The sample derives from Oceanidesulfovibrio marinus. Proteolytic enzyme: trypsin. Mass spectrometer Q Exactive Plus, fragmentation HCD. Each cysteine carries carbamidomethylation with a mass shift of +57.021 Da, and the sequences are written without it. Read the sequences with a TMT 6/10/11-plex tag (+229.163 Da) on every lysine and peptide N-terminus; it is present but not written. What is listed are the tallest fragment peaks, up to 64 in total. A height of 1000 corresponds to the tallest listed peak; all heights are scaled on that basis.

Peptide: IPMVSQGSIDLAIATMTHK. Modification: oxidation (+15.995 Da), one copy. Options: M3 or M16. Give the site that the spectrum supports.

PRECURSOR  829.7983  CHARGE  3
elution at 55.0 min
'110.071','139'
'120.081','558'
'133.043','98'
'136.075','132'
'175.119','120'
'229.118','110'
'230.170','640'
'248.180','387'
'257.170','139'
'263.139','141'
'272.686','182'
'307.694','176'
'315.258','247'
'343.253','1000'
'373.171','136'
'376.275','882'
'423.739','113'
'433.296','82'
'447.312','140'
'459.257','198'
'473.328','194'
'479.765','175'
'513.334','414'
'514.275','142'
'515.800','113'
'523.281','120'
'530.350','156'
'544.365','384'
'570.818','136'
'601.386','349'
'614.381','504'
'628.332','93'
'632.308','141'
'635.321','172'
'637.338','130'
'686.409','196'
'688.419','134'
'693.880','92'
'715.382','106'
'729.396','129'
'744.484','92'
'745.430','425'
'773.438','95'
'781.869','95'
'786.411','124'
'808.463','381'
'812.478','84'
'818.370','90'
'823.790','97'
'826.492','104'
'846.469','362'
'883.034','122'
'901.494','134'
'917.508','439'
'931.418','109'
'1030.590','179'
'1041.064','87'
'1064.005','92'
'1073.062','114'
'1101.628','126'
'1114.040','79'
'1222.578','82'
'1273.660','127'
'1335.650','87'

Supporting ion data: y6++ at 459.257, y5 at 846.469 and y6 at 917.508. Fit: M3, not M16. The modification is placed on M3, which gives IPM[Oxidation]VSQGSIDLAIATMTHK.

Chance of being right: 99%
Matched peaks: {"110.071": "imm(H)", "229.118": "int ID", "230.170": "whole tag", "257.170": "y2++", "307.694": "y3++", "315.258": "a1", "343.253": "b1", "373.171": "int GSID", "376.275": "y1", "423.739": "y5++", "459.257": "y6++", "513.334": "y2", "515.800": "y7++", "614.381": "y3", "686.409": "b4", "773.438": "b5", "808.463": "prec-CH4SO+++", "823.790": "prec-H2O+++", "846.469": "y5", "901.494": "b6", "917.508": "y6", "1030.590": "y7", "1041.064": "y18-CH4SO++", "1073.062": "y18++", "1101.628": "y8", "1273.660": "b10"}